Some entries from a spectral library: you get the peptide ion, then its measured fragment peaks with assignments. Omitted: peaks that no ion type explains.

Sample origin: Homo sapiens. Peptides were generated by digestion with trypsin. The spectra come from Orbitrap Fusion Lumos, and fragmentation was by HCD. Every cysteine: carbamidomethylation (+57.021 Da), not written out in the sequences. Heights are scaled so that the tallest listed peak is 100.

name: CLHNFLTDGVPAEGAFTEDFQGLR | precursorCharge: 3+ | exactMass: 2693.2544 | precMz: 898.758
mz 120.080 int 8.2 id immonium F
mz 141.102 int 14.2 id int(PA-CO)
mz 169.097 int 29.0 id int(PA)
mz 175.118 int 11.8 id y1
mz 258.108 int 6.2 id int(AEG)
mz 274.102 int 4.9 id int(TDG)
mz 298.139 int 30.4 id int(PAE)
mz 345.224 int 12.9 id y3
mz 355.160 int 18.1 id int(PAEG)
mz 411.180 int 6.2 id b3
mz 426.197 int 14.1 id int(PAEGA)
mz 473.283 int 4.0 id y4
mz 525.223 int 9.5 id b4
mz 529.740 int 7.8 id b9++
mz 573.269 int 4.0 id int(PAEGAF)
mz 620.351 int 24.9 id y5
mz 672.291 int 20.4 id b5
mz 735.378 int 16.9 id y6
mz 760.364 int 8.1 id y14-H2O++
mz 760.860 int 8.9 id y14-NH3++
mz 769.367 int 50.1 id y14++
mz 785.375 int 23.1 id b6
mz 864.420 int 29.7 id y7
mz 868.409 int 4.2 id b7-H2O
mz 947.459 int 4.0 id y8-H2O
mz 965.468 int 54.1 id y8
mz 1001.448 int 10.4 id b8
mz 1040.462 int 4.4 id b9-H2O
mz 1041.460 int 5.4 id b9-H2O isotope
mz 1058.472 int 53.1 id b9
mz 1094.528 int 5.5 id y9-H2O
mz 1112.535 int 66.9 id y9
mz 1129.545 int 24.1 id a10
mz 1139.526 int 10.1 id b10-H2O
mz 1157.539 int 100.0 id b10
mz 1183.574 int 19.9 id y10
mz 1240.594 int 56.8 id y11
mz 1351.632 int 3.7 id y12-H2O
mz 1369.636 int 29.4 id y12
mz 1440.673 int 12.2 id y13
mz 1454.674 int 3.9 id b13
mz 1519.709 int 3.8 id y14-H2O
mz 1537.726 int 50.6 id y14
Probability correct: 99%

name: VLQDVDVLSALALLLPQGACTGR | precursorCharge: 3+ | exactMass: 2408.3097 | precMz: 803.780
mz 185.128 int 2.0 id int(AL)
mz 185.164 int 5.2 id a2
mz 213.159 int 4.3 id b2
mz 226.118 int 3.3 id int(PQ)
mz 242.150 int 2.1 id int(LQ)
mz 244.092 int 2.8 id int(QD)
mz 333.188 int 2.2 id y3
mz 341.218 int 3.1 id b3
mz 343.197 int 2.1 id int(SALA)
mz 423.697 int 18.6 id y8++
mz 480.239 int 2.7 id y9++
mz 555.313 int 2.6 id b5
mz 621.276 int 6.9 id y6
mz 749.338 int 3.8 id y7
mz 769.412 int 2.9 id b7
mz 829.368 int 3.3 id y8-NH3
mz 846.388 int 100.0 id y8
mz 882.491 int 3.1 id b8
mz 951.510 int 4.7 id b9-H2O
mz 959.474 int 19.2 id y9
mz 1022.547 int 7.8 id b10-H2O
mz 1040.561 int 4.2 id b10
mz 1072.558 int 12.8 id y10
mz 1153.647 int 4.1 id b11
mz 1185.641 int 4.8 id y11
mz 1224.682 int 7.2 id b12
mz 1256.672 int 4.4 id y12
Probability correct: 99%

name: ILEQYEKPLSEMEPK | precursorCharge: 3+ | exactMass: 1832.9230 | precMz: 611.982
mz 129.102 int 34.2 id y1-H2O
mz 136.076 int 15.1 id immonium Y
mz 147.113 int 9.0 id y1
mz 173.128 int 14.9 id int(LS-CO)
mz 183.112 int 7.7 id int(LS-H2O)
mz 199.180 int 87.2 id a2
mz 201.123 int 17.5 id int(LS)
mz 226.155 int 9.3 id y2-H2O
mz 227.175 int 40.6 id b2
mz 240.098 int 12.3 id int(EQ-H2O)
mz 243.134 int 7.2 id int(LE)
mz 244.165 int 73.4 id y2
mz 258.108 int 11.1 id int(EQ)
mz 293.113 int 7.6 id int(YE)
mz 371.192 int 6.9 id int(LEQ)
mz 403.161 int 11.2 id int(EQY-H2O)
mz 421.171 int 8.8 id int(EQY)
mz 465.734 int 6.5 id y8++
mz 504.247 int 9.5 id y4
mz 529.780 int 12.2 id y9++
mz 594.308 int 8.4 id y10++
mz 675.834 int 27.2 id y11++
mz 687.303 int 8.5 id int(PLSEME)
mz 720.322 int 20.4 id y6
mz 730.859 int 17.7 id y12-H2O++
mz 731.351 int 23.2 id y12-NH3++
mz 739.862 int 22.4 id y12++
mz 795.378 int 38.3 id y13-H2O++
mz 804.383 int 100.0 id y13++
mz 815.396 int 11.9 id y7-H2O
mz 860.926 int 69.4 id y14++
mz 930.459 int 78.1 id y8
mz 1058.554 int 24.6 id y9
mz 1187.596 int 12.2 id y10
mz 1350.660 int 11.3 id y11
Probability correct: 99%

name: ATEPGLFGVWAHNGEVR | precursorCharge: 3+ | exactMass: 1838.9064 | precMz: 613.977
mz 110.071 int 2.3 id immonium H
mz 120.081 int 2.8 id immonium F
mz 145.097 int 11.6 id a2
mz 155.081 int 51.1 id b2-H2O
mz 159.091 int 6.2 id immonium W
mz 173.092 int 13.4 id b2
mz 175.119 int 5.7 id y1
mz 203.102 int 2.7 id int(TE-CO)
mz 209.092 int 3.4 id int(EP-H2O)
mz 213.087 int 4.9 id int(TE-H2O)
mz 227.102 int 2.5 id int(EP)
mz 231.097 int 2.4 id int(TE)
mz 268.165 int 18.3 id int(PGL)
mz 274.187 int 18.3 id y2
mz 284.124 int 26.8 id b3-H2O
mz 356.180 int 8.2 id y6++
mz 375.202 int 2.6 id int(GLFG)
mz 391.698 int 3.7 id y7++
mz 415.233 int 5.8 id int(PGLF)
mz 460.251 int 7.2 id y4
mz 472.255 int 6.9 id int(PGLFG)
mz 476.225 int 2.3 id y8-NH3++
mz 484.738 int 15.7 id y8++
mz 513.600 int 44.5 id y14+++
mz 534.272 int 3.8 id y9++
mz 562.783 int 31.2 id y10++
mz 571.323 int 10.3 id int(PGLFGV)
mz 574.294 int 16.9 id y5
mz 636.317 int 40.6 id y11++
mz 692.859 int 9.6 id y12++
mz 711.352 int 28.9 id y6
mz 721.369 int 24.1 id y13++
mz 760.890 int 2.5 id y14-H2O++
mz 761.386 int 6.8 id y14-NH3++
mz 769.896 int 100.0 id y14++
mz 782.389 int 28.3 id y7
mz 825.412 int 9.3 id y15-H2O++
mz 834.416 int 3.3 id y15++
mz 951.444 int 2.3 id y8-NH3
mz 968.468 int 47.9 id y8
mz 1067.535 int 7.8 id y9
mz 1124.557 int 23.5 id y10
mz 1271.625 int 11.0 id y11
Probability correct: 99%

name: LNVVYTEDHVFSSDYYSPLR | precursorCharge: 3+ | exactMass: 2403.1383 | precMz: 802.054
mz 110.071 int 3.8 id immonium H
mz 136.076 int 8.3 id immonium Y
mz 171.149 int 4.6 id int(VV-CO)
mz 175.119 int 5.5 id y1
mz 186.123 int 5.3 id int(NV-CO)
mz 199.144 int 3.6 id int(VV)
mz 200.139 int 9.1 id a2
mz 211.107 int 12.9 id b2-NH3
mz 214.118 int 5.6 id int(NV)
mz 228.134 int 100.0 id b2
mz 237.135 int 2.8 id int(HV)
mz 253.093 int 2.8 id int(DH)
mz 313.187 int 3.7 id int(NVV)
mz 327.202 int 43.3 id b3
mz 352.161 int 2.6 id int(DHV)
mz 368.229 int 3.9 id y3-NH3
mz 385.256 int 8.1 id y3
mz 398.276 int 3.7 id a4
mz 426.271 int 6.4 id b4
mz 472.288 int 11.8 id y4
mz 635.351 int 12.6 id y5
mz 735.854 int 8.2 id y12++
mz 793.374 int 8.5 id y13++
mz 798.414 int 18.6 id y6
mz 857.889 int 4.4 id y14++
mz 908.413 int 22.9 id y15++
mz 913.439 int 7.7 id y7
mz 980.940 int 10.1 id y16-H2O++
mz 989.944 int 62.8 id y16++
mz 1000.474 int 10.7 id y8
mz 1030.472 int 6.4 id y17-H2O++
mz 1039.479 int 49.8 id y17++
mz 1080.508 int 4.9 id y18-NH3++
mz 1087.504 int 25.0 id y9
mz 1089.012 int 30.5 id y18++
mz 1146.034 int 9.1 id y19++
mz 1234.573 int 63.0 id y10
mz 1333.640 int 20.9 id y11
mz 1470.699 int 6.7 id y12
mz 1585.724 int 4.2 id y13
Probability correct: 99%